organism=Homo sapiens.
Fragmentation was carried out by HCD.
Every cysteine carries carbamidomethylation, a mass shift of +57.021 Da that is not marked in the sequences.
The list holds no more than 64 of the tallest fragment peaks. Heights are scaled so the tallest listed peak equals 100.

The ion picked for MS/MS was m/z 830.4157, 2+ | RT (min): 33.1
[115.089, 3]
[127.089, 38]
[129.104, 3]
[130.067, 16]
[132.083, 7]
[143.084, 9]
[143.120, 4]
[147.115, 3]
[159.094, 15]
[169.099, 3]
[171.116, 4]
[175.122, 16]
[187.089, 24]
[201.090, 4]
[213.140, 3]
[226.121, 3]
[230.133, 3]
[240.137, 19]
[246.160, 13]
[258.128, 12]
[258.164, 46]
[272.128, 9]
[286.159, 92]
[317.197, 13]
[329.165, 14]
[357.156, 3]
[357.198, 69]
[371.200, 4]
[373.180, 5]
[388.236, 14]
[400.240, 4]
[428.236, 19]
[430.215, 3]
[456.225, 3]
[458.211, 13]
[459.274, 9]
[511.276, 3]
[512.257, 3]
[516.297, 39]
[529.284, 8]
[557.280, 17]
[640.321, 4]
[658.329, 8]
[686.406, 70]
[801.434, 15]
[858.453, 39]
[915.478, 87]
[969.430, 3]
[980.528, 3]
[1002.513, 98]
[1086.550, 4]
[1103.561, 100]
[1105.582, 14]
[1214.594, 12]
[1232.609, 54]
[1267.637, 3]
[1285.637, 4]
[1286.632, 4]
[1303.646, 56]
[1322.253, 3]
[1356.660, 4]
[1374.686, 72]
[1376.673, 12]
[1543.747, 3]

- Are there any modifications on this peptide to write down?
  Affirmative: deamidation on N10.

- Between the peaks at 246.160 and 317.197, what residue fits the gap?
  Measured gap 71.037 versus residue mass 71.037: a match to alanine (A).

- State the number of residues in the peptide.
  Peptide length = 18 residues.

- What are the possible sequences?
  {"VWAAETSGGN(deam)GLGAAAAR": "99%"}

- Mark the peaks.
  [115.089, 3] internal AA-CO
[127.089, 38] unassigned
[129.104, 3] unassigned
[130.067, 16] unassigned
[132.083, 7] unassigned
[143.084, 9] internal AA
[143.120, 4] internal GL-CO
[147.115, 3] unassigned
[159.094, 15] imm. W
[169.099, 3] unassigned
[171.116, 4] internal GL
[175.122, 16] y1
[187.089, 24] unassigned
[201.090, 4] internal AE
[213.140, 3] unassigned
[226.121, 3] unassigned
[230.133, 3] internal WA-CO
[240.137, 19] unassigned
[246.160, 13] y2
[258.128, 12] internal WA
[258.164, 46] a2
[272.128, 9] internal AAE
[286.159, 92] b2
[317.197, 13] y3
[329.165, 14] internal WAA
[357.156, 3] unassigned
[357.198, 69] b3
[371.200, 4] unassigned
[373.180, 5] internal AAET
[388.236, 14] y4
[400.240, 4] a4
[428.236, 19] b4
[430.215, 3] unassigned
[456.225, 3] unassigned
[458.211, 13] internal WAAE
[459.274, 9] y5
[511.276, 3] unassigned
[512.257, 3] unassigned
[516.297, 39] y6
[529.284, 8] a5
[557.280, 17] b5
[640.321, 4] b6-H2O
[658.329, 8] b6
[686.406, 70] y8
[801.434, 15] y9
[858.453, 39] y10
[915.478, 87] y11
[969.430, 3] unassigned
[980.528, 3] unassigned
[1002.513, 98] y12
[1086.550, 4] unassigned
[1103.561, 100] y13
[1105.582, 14] unassigned
[1214.594, 12] y14-H2O
[1232.609, 54] y14
[1267.637, 3] unassigned
[1285.637, 4] y15-H2O
[1286.632, 4] y15-H2O isotope
[1303.646, 56] y15
[1322.253, 3] unassigned
[1356.660, 4] y16-H2O
[1374.686, 72] y16
[1376.673, 12] unassigned
[1543.747, 3] y17-NH3

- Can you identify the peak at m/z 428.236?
  m/z 428.236 = b4; the first 4 residues (VWAA), charge 1+.

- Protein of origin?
  Ubiquitin carboxyl-terminal hydrolase MINDY-2 (MINDY2, Q8NBR6), residues 43 to 60.

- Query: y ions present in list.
  y1, y2, y3, y4, y5, y6, y8, y9, y10, y11, y12, y13, y14, y15 and y16.

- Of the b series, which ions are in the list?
  b2, b3, b4, b5 and b6.